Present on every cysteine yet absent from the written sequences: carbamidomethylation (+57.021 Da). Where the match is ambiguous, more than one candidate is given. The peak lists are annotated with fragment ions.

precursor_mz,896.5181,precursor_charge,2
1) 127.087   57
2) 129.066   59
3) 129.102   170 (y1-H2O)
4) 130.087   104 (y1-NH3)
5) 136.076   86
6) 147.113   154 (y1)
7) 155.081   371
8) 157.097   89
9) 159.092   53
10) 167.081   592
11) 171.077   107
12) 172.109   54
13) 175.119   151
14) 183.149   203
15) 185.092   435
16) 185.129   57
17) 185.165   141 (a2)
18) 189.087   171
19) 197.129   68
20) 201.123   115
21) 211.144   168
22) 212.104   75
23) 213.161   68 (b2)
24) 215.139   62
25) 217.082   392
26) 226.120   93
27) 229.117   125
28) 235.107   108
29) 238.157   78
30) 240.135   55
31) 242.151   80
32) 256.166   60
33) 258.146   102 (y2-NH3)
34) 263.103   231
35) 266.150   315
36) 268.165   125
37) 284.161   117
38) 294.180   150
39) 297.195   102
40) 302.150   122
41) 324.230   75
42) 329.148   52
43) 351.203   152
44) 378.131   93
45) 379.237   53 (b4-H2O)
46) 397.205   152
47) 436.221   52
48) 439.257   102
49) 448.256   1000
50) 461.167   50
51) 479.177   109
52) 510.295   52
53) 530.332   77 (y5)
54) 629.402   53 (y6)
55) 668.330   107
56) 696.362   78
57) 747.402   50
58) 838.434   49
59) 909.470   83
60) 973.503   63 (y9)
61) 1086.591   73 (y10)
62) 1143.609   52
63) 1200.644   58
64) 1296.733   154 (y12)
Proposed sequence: LVPSVPLLDNDVAALQK 90%
Molecular formula: C81H138N20O25; Cleavages seen: 7 of 16; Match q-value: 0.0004; Source protein: Coiled-coil flagellar protein (MBO2, Q8S4W6); Protein positions: 669-685; Observed mass: 1791.022 Da; Order taken from the database: L1-V2, P3-V5, P6-L7, D9-D11, A13-Q16

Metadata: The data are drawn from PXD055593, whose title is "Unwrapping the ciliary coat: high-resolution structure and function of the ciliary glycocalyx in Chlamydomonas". The specimen is from Chlamydomonas reinhardtii. The sample: strain: M32; genotype: wild type; material: isolated cilia. Proteins were proteolysed with trypsin. Measured on Q Exactive HF (HCD).